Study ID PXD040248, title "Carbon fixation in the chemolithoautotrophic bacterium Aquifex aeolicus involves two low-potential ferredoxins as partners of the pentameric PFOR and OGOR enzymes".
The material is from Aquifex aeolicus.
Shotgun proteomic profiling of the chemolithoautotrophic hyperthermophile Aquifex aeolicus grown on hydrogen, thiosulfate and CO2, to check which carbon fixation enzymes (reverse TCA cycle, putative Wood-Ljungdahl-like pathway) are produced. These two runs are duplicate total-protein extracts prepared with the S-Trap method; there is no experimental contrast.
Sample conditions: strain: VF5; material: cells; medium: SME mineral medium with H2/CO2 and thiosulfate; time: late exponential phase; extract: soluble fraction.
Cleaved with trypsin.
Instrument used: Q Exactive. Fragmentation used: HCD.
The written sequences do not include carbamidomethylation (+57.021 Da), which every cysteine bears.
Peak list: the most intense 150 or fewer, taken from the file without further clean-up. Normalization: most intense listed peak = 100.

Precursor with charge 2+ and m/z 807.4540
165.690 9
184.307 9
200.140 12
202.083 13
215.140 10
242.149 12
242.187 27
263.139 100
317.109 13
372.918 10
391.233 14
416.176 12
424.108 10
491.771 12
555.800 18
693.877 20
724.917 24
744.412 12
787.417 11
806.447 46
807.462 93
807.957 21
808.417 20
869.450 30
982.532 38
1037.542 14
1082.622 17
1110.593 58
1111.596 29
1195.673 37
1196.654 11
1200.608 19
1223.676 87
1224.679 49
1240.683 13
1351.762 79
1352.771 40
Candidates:
- INNRLEEIQLKPF (99%)
Modifications: none; Molecular formula: C73H120N20O21; Backbone bonds with an ion: 6 of 12; Taxon: Aquifex aeolicus
Annotation: 263.139 -> y2, 391.233 -> y3, 869.450 -> b7, 982.532 -> b8, 491.771 -> b8 2+, 1110.593 -> b9, 555.800 -> b9 2+, 1223.676 -> b10, 1351.762 -> b11, 724.917 -> b12 2+, 200.140 -> a2, 242.149 -> IQ internal, 242.187 -> LK internal, 1111.596 -> b9 isotope, 1224.679 -> b10 isotope, 1352.771 -> b11 isotope